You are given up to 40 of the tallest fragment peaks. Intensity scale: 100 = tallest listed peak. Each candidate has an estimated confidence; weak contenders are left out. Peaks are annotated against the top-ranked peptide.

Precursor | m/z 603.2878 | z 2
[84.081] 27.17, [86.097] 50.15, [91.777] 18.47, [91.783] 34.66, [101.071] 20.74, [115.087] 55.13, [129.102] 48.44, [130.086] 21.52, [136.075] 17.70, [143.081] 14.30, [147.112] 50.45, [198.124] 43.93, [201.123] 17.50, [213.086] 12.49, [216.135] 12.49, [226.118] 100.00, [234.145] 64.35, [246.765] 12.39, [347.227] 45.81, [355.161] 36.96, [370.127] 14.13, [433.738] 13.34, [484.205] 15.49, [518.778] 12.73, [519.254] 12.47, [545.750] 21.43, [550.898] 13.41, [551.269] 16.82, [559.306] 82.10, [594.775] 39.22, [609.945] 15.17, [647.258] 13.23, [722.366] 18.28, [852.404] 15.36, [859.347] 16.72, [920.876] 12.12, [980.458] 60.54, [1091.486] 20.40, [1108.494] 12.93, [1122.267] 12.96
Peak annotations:
* 147.112 = y1 +K
* 234.145 = y2 +S
* 347.227 = y3 +L
* 559.306 = y5 +PD
* 722.366 = y6 +Y
* 980.458 = y8 +EE
* 1108.494 = y9 +Q
* 226.118 = b2 +PQ
* 355.161 = b3 +E
* 484.205 = b4 +E
* 647.258 = b5 +Y
* 859.347 = b7 +PD
* 129.102 = y1-18
* 130.086 = y1-17
* 216.135 = y2-18
* 1091.486 = y9-17
* 545.750 = y9-18(2+)
* 198.124 = a2
* 594.775 = precursor-17(2+)
* 201.123 = int. LS
* 213.086 = int. PD
* 84.081 = immonium K-17
* 86.097 = immonium L/I
* 101.071 = immonium Q
* 136.075 = immonium Y
Match: PQEEYPDLSK
Posterior probability: 99%
PTMs: none
Chemical formula: C53H80N12O20
Calculated mass: 1204.5612 Da
Error: -0.1 ppm
Explained intensity: 76%
Bonds covered: 8 of 9
Protein: Creatine kinase M-type (Ckm, P07310)
Protein positions: 16-25
Protein's organism: Mus musculus
Measured neutral mass: 1204.561 Da

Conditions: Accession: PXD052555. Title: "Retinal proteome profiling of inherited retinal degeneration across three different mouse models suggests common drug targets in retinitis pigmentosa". This sample is of Mus musculus origin. Sample conditions: material: retina; genotype: Pde6b rd10 homozygous; health: retinitis pigmentosa model; time: postnatal day 38; setting: dark rearing to postnatal day 28, then cyclic light rearing for 9 days; sex: female. Proteins were proteolysed with trypsin. Mass spectrometer Q Exactive, fragmentation HCD.